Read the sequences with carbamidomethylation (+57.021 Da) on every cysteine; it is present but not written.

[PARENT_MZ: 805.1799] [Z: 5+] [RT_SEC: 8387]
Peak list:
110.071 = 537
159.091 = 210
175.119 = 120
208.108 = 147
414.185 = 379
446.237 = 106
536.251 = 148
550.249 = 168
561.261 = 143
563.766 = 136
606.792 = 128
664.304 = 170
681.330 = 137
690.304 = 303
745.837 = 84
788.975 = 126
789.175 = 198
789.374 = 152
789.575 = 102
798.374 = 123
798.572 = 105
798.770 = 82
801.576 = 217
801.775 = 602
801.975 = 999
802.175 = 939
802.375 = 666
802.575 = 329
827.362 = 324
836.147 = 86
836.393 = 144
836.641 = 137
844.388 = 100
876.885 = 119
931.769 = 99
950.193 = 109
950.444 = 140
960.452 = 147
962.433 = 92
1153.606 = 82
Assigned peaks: 175.119 y_1 +R, 446.237 y_4 +AAE, 561.261 y_5 +D, 690.304 y_6 +E, 827.362 y_7 +H, 414.185 y_7^2, 563.766 y_9^2 +WL, 844.388 y_14^2, 931.769 y_23^3, 681.330 b_6, 960.452 y_16-18^2, 208.108 b_2-18, 664.304 b_6-17, 962.433 b_9-17, 550.249 b_10-17^2, 606.792 b_11-17^2, 745.837 b_13-17^2, 876.885 b_15-17^2, 801.576 prec-18^5, 801.775 prec-17^5, 110.071 imm(H), 159.091 imm(W), 801.975 prec-17^5 isotope, 802.175 prec-17^5 2nd isotope, 802.375 prec-17^5 3rd isotope
Top hit: QPPSRDPNSHLYDFDLTTHIM[+15.9949]LVSDWLHEDAAER (fairly high)
Mods: oxidation on M21
Chemical formula: C176H261N49O58S
Explained intensity: 77%
Observed mass: 4020.863 Da

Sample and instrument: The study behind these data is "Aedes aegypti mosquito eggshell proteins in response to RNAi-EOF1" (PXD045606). The sample under study is from Aedes aegypti aegypti. Eggshells enriched by Dounce homogenization and filtration, extracted in 6 M guanidine HCl, ethanol precipitated, run 1 cm into SDS-PAGE gel, in-gel trypsin/LysC digestion, Q Exactive Plus nanoESI LC-MS/MS. Recorded for this sample: material: eggshell from mature ovarian follicles; extract: 6 M guanidine hydrochloride extraction, gel band; time: 4 days after blood meal. Proteins were digested with trypsin. The instrument in this experiment was Q Exactive Plus.